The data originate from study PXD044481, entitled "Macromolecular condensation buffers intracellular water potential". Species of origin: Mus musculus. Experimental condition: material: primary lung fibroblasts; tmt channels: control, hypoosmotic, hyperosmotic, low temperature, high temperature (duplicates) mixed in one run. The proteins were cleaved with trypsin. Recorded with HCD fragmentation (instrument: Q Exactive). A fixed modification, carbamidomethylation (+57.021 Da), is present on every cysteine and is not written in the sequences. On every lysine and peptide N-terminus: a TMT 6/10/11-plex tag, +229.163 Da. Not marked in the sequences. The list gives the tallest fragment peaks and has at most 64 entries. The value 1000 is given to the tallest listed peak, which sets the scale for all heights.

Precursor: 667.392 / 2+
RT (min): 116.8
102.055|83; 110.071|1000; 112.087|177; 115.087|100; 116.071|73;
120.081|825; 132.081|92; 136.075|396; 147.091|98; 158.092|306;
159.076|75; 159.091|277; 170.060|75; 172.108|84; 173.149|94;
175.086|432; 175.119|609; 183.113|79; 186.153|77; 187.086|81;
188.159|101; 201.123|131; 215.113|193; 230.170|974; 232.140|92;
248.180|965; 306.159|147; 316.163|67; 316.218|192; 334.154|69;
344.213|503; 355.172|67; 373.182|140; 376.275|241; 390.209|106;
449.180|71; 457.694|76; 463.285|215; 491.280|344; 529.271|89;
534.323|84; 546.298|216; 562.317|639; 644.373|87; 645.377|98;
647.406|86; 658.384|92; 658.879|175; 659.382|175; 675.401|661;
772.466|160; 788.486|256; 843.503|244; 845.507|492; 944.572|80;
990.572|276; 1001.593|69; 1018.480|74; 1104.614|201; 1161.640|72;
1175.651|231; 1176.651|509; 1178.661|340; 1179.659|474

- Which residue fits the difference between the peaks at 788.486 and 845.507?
  Difference 57.021, in line with glycine (G) (residue mass 57.021).

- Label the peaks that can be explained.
  y1 +R at 175.119; y2 +G at 232.140; y4 +GT at 390.209; y6 +GV at 546.298; y7 +L at 659.382; y8 +L at 772.466; y9 +A at 843.503; y10 +F at 990.572; b1 +N at 344.213; b2 +F at 491.280; b3 +A at 562.317; b4 +L at 675.401; b5 +L at 788.486; b6 +G at 845.507; b7 +V at 944.572; b8 +G at 1001.593; y1-NH3 at 158.092; y2-NH3 at 215.113; y3-NH3 at 316.163; y4-NH3 at 373.182; y6-NH3 at 529.271; a1 at 316.218; a2 at 463.285; a3 at 534.323; a4 at 647.406; parent-H2O 2+ at 658.384; parent-NH3 2+ at 658.879; int GT at 159.076; imm R-NH3 at 112.087; imm F at 120.081; tag ion at 230.170

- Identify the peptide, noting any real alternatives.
  NFALLGVGTGR - near certain

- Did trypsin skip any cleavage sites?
  No site was missed.